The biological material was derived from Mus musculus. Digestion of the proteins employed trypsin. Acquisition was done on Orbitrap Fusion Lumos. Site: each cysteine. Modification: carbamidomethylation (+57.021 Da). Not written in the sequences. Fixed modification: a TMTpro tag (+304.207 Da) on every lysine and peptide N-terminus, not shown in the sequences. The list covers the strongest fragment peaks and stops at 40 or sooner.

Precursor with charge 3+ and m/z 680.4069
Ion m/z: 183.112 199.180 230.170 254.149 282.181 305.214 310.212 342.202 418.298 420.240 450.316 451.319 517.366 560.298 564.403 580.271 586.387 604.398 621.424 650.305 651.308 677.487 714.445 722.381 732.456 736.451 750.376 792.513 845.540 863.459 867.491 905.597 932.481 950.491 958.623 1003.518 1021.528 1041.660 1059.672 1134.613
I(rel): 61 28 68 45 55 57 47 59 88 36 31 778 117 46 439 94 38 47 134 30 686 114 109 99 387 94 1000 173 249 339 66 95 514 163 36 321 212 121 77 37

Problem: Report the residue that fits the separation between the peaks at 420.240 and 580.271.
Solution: They sit 160.031 apart, and that matches cysteine (C) with carbamidomethylation (residue mass 160.031).

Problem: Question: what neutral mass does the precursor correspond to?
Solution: 2038.199 Da, which is the difference m/z − 1.00728 multiplied by 3.

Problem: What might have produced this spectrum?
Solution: DCAVLSAILDLIK, 99%

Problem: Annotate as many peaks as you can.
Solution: cleaved tag = 305.214; int(ILD) = 342.202; b1 = 420.240; y1 = 451.319; y2 = 564.403; b2 = 580.271; b3 = 651.308; y3 = 677.487; a4 = 722.381; b4 = 750.376; y4 = 792.513; b5 = 863.459; y5 = 905.597; b6-H2O = 932.481; b6 = 950.491; b7-H2O = 1003.518; b7 = 1021.528; b8 = 1134.613

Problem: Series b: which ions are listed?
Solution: b1, b2, b3, b4, b5, b6, b7 and b8.

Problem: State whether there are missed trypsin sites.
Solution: No.